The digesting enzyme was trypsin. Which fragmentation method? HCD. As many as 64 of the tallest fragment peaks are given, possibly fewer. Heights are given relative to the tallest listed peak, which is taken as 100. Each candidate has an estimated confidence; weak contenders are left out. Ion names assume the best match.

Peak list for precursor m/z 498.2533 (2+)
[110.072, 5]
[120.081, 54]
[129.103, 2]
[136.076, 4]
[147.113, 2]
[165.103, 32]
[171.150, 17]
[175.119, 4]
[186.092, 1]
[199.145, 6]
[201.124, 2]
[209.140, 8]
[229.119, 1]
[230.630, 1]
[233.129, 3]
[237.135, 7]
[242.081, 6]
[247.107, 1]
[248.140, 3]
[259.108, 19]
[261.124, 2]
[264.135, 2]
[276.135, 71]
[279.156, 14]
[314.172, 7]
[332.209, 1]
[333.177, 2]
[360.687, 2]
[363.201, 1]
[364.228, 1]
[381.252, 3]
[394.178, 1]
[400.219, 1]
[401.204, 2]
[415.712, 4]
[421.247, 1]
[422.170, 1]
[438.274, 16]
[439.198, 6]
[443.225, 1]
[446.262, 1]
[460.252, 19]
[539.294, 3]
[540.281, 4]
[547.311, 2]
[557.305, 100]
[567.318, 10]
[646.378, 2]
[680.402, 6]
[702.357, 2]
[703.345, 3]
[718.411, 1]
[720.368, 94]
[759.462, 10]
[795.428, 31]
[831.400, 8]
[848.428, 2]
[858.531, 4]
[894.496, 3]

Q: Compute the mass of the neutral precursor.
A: 994.492 Da, from (m/z − 1.00728) × 2.

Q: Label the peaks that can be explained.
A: 175.119 [y(1)], 363.201 [y(3)], 460.252 [y(4)], 230.630 [y(4)^2], 557.305 [y(5)], 279.156 [y(5)^2], 720.368 [y(6)], 360.687 [y(6)^2], 848.428 [y(7)], 276.135 [b(2)], 439.198 [b(3)], 443.225 [y(4)-17], 539.294 [y(5)-18], 540.281 [y(5)-17], 702.357 [y(6)-18], 703.345 [y(6)-17], 831.400 [y(7)-17], 415.712 [y(7)-18^2], 259.108 [b(2)-17], 422.170 [b(3)-17], 248.140 [a(2)], 233.129 [int YP-28], 261.124 [int YP], 120.081 [Imm-F], 136.076 [Imm-Y]

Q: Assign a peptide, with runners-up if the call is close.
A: FQYPPSTR (prob. 99%)

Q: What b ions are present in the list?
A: b2 and b3.

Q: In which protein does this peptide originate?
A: ATPase SWSAP1 (SWSAP1, Q6NVH7), residues 66 to 73.

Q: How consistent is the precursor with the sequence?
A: Calc. m/z 498.2509, error +4.8 ppm.